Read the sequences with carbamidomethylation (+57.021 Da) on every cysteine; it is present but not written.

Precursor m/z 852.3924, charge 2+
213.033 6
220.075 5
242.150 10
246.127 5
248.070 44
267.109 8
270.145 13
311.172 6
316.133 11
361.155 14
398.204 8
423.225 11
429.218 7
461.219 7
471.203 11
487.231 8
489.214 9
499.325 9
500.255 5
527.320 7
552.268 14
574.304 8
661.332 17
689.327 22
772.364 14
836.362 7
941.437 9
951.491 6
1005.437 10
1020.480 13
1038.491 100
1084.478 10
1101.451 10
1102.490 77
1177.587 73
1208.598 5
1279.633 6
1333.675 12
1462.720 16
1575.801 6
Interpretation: SCIAGLPPVEEHM[+15.9949]TF 90%
Modifications: oxidation on M13 | Theoretical neutral mass: 1702.7695 Da | Mass error: +0.5 ppm | Intensity explained: 58% | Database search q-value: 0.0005 | Organism: Caenorhabditis elegans | Observed mass: 1702.770 Da | Cleavage: one end was not made by the enzyme | Order taken from the database: S1-C2, A4-G5, P8-F15
Peak identities:
213.033 6 ?
220.075 5 a2+
242.150 10 int IAG
246.127 5 ?
248.070 44 b2+
267.109 8 ?
270.145 13 ?
311.172 6 ?
316.133 11 ?
361.155 14 b3+
398.204 8 ?
423.225 11 int PPVE
429.218 7 ?
461.219 7 a5+
471.203 11 b5-H2O+
487.231 8 y4-CH4SO+
489.214 9 b5+
499.325 9 ?
500.255 5 ?
527.320 7 ?
552.268 14 int PPVEE
574.304 8 ?
661.332 17 ?
689.327 22 int PPVEEH
772.364 14 ?
836.362 7 ?
941.437 9 y8-CH4SO+
951.491 6 ?
1005.437 10 y8+
1020.480 13 ?
1038.491 100 y9-CH4SO+
1084.478 10 y9-H2O+
1101.451 10 ?
1102.490 77 y9+
1177.587 73 ?
1208.598 5 y11-CH4SO+
1279.633 6 y12-CH4SO+
1333.675 12 ?
1462.720 16 ?
1575.801 6 ?

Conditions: Species: Caenorhabditis elegans. Recorded for this sample: strain: syp-4::ha(ie29); gfp::cosa-1(meIs8); genotype: HA-tagged SYP-4, GFP-tagged COSA-1; material: meiotic nuclei from germline; time: young adult (48 hours after L1); medium: peptone-enriched nematode growth medium with E. coli OP50; treatment: bait: anti-HA antibody (SYP-4::HA); extract: anti-HA immunoprecipitation, in-gel digestion. The protease used was chymotrypsin.